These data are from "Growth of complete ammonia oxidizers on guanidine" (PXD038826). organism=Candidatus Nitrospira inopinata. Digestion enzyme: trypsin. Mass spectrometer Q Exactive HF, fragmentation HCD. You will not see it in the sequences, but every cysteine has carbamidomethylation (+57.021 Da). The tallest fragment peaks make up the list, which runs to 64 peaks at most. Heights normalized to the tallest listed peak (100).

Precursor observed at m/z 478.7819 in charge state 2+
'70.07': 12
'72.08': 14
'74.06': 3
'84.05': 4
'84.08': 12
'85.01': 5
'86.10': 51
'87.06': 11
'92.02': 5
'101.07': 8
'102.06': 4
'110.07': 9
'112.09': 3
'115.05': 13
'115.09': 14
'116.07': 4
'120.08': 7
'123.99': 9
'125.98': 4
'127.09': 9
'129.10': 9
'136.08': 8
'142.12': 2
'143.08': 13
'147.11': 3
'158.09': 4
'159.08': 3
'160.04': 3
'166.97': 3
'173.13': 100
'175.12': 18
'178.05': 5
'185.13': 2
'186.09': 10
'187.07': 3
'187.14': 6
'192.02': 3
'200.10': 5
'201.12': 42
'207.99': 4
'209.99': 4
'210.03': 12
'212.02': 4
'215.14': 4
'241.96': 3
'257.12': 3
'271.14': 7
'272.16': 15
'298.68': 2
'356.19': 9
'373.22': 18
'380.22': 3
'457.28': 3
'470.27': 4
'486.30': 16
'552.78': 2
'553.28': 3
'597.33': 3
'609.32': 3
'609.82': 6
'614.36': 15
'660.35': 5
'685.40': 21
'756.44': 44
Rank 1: SLAAQLPTR
P(correct): 99%
Lower-ranked matches: none close
Molecular formula: C41H73N13O13 | Precursor mass error: +4.4 ppm | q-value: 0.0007 | Source protein: Uncharacterized protein (NITINOP_2215, A0A0S4KRW4) | Protein positions: 138-146
Fragment assignments: 175.12 -> y1, 373.22 -> y3, 486.30 -> y4, 614.36 -> y5, 685.40 -> y6, 756.44 -> y7, 201.12 -> b2, 272.16 -> b3, 158.09 -> y1-NH3, 356.19 -> y3-NH3, 597.33 -> y5-NH3, 298.68 -> y5-H2O^2, 173.13 -> a2, 115.09 -> internal AA-CO, 143.08 -> internal AA, 185.13 -> internal LA, 200.10 -> internal AQ, 271.14 -> internal AAQ, 70.07 -> imm P, 74.06 -> imm T, 84.05 -> imm Q-NH3, 86.10 -> imm L/I, 101.07 -> imm Q, 112.09 -> imm R-NH3